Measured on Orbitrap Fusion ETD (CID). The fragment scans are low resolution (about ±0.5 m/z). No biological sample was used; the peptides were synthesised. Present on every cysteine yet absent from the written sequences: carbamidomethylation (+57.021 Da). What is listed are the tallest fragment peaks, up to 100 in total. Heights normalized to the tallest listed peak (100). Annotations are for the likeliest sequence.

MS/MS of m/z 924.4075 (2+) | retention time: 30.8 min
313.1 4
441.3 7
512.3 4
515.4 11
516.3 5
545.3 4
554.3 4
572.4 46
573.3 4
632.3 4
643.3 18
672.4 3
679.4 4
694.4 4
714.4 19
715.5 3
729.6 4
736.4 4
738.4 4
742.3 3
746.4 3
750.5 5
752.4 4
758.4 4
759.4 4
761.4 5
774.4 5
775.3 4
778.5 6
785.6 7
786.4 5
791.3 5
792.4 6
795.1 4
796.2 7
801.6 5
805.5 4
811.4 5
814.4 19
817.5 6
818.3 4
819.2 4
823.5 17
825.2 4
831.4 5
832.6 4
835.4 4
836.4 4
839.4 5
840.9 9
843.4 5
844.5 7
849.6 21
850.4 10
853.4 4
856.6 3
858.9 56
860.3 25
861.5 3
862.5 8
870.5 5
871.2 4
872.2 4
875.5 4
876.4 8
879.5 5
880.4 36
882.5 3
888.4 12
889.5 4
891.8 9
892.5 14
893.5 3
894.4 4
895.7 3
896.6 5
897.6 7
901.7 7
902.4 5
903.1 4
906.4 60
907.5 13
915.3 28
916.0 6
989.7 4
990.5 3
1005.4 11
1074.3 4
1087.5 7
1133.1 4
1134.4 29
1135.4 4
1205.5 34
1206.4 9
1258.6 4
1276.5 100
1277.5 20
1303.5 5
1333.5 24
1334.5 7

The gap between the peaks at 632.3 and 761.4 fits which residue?
A gap of 129.1 fits glutamate (E), residue mass 129.0.

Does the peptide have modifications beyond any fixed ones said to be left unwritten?
Negative.

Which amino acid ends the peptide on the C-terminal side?
That is leucine or isoleucine (L/I).

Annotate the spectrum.
515.4 y5 | 572.4 y6 | 643.3 y7 | 714.4 y8 | 843.4 y9 | 1087.5 y11 | 1303.5 y13 | 545.3 b4 | 632.3 b5 | 761.4 b6 | 876.4 b7 | 1005.4 b8 | 1134.4 b9 | 1205.5 b10 | 1276.5 b11 | 1333.5 b12 | 823.5 b15 2+ | 858.9 b16 2+ | 313.1 y3-H2O | 554.3 y6-H2O | 441.3 b3-NH3 | 1258.6 b11-H2O | 915.3 precursor-H2O 2+ | 516.3 y5 isotope | 573.3 y6 isotope | 715.5 y8 isotope | 1135.4 b9 isotope | 1206.4 b10 isotope | 1277.5 b11 isotope | 1334.5 b12 isotope

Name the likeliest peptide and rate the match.
DRWSSEDEEAAGPSQAL, probability 0.99

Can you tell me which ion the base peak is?
Ion: b11. m/z: 1276.5. Corresponds to the first 11 residues (DRWSSEDEEAA), charge 1+.

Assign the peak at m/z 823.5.
m/z 823.5 is due to b15 2+, that is, the first 15 residues (DRWSSEDEEAAGPSQ), charge 2+.

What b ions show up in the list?
b4, b5, b6, b7, b8, b9, b10, b11, b12, b15 and b16.